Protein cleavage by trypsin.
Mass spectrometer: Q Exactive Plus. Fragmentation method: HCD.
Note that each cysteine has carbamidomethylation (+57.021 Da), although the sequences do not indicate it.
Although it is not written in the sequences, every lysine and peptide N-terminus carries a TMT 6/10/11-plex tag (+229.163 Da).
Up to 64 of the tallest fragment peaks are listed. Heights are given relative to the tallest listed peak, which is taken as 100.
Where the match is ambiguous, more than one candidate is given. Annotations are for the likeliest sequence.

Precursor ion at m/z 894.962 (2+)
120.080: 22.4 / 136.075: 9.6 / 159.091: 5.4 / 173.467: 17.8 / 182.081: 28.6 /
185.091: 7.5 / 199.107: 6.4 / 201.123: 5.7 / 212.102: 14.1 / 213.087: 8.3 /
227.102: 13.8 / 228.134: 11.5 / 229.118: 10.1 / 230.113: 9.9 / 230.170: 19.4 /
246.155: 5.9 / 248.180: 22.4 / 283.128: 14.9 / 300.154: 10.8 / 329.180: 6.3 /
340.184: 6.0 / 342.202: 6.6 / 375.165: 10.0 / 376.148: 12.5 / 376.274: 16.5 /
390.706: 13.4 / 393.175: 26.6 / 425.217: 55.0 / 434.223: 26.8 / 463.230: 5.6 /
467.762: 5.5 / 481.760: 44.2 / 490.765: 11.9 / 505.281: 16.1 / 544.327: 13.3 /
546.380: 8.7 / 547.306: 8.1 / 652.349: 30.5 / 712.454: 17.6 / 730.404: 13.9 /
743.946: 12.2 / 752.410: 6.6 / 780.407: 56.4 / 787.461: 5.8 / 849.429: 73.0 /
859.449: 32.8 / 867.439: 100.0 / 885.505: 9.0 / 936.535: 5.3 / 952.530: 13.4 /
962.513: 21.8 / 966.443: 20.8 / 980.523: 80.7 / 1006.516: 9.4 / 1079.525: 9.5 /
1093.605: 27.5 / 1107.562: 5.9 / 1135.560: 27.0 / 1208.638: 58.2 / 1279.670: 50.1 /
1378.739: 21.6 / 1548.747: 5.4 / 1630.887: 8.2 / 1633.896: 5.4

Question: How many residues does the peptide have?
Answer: Length: 14 residues.

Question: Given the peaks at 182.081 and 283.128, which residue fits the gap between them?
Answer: The gap amounts to 101.047; the matching residue is threonine (T) at residue mass 101.048.

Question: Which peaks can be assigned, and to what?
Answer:
ion	m/z
y1 +Y	182.081
y2 +T	283.128
b3 +SST	505.281
b4 +F	652.349
b5 +Q	780.407
b6 +S	867.439
b7 +I	980.523
b8 +I	1093.605
b9 +D	1208.638
b10 +A	1279.670
b11 +V	1378.739
y3-H2O	393.175
b6-H2O	849.429
b7-H2O	962.513
a5	752.410
a7	952.530
internal SI	201.123
internal QT-H2O	212.102
internal VQ	228.134
internal ID	229.118
internal QT	230.113
internal IDA	300.154
internal QSI	329.180
internal IID	342.202
imm(F)	120.080
imm(Y)	136.075
whole tag	230.170

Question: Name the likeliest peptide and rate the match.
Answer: SSTFQSIIDAVQTY
Estimated confidence: 99%